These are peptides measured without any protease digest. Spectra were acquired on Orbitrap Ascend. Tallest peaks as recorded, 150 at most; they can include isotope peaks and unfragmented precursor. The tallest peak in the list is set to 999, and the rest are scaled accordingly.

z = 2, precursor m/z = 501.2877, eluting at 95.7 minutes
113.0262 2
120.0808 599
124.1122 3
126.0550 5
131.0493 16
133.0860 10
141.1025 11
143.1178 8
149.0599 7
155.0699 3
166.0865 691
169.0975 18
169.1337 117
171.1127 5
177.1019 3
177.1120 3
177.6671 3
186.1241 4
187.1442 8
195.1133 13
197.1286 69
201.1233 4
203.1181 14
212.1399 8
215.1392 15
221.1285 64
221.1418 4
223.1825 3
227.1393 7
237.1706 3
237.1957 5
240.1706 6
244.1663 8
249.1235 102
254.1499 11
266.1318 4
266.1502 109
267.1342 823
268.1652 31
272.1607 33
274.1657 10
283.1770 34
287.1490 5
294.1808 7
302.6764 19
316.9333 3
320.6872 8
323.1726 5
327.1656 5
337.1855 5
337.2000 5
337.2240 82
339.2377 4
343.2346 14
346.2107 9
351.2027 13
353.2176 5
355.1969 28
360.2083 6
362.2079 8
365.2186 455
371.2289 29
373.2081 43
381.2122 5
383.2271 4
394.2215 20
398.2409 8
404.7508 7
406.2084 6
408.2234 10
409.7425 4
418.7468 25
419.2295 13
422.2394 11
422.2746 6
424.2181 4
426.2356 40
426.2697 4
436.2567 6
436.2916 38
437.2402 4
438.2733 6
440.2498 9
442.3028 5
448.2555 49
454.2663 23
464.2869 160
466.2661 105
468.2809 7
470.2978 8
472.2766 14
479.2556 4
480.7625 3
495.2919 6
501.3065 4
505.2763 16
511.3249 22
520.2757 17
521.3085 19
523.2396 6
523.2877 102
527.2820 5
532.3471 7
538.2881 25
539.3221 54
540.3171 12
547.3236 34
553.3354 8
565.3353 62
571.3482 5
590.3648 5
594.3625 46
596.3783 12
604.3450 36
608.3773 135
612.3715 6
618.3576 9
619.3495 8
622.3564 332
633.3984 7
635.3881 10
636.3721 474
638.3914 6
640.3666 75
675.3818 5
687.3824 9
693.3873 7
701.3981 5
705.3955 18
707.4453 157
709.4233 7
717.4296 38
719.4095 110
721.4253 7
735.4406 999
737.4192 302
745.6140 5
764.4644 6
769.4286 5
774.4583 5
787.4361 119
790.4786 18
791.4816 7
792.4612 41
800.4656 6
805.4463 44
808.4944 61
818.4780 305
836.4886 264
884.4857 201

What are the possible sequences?
VPPAVTGITF, 0.99

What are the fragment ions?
{"120.08": "Imm-F", "141.10": "int. PA-28", "143.12": "int. AV-28", "166.09": "y1", "169.10": "int. PA", "169.13": "a2", "171.11": "int. AV", "187.14": "int. IT-28", "195.11": "int. PP", "197.13": "b2", "201.12": "int. VT", "215.14": "int. IT", "249.12": "y2-18", "254.15": "int. AVT-18", "266.15": "int. PPA", "267.13": "y2", "268.17": "int. PAV", "272.16": "int. AVT", "294.18": "b3", "337.22": "a4", "362.21": "y3-18", "365.22": "b4", "371.23": "int. VTGI", "373.21": "int. TGIT", "419.23": "y4-18", "426.24": "int. PAVTG", "436.29": "a5", "437.24": "y4", "464.29": "b5", "466.27": "int. PPAVT", "520.28": "y5-18", "523.29": "int. PPAVTG", "538.29": "y5", "539.32": "int. PAVTGI", "547.32": "b6-18", "565.34": "b6", "594.36": "a7", "604.35": "b7-18", "619.35": "y6-18", "622.36": "b7", "707.45": "a8", "717.43": "b8-18", "735.44": "b8", "787.44": "y8-18", "805.45": "y8", "808.49": "a9", "818.48": "b9-18", "836.49": "b9", "884.49": "y9-18"}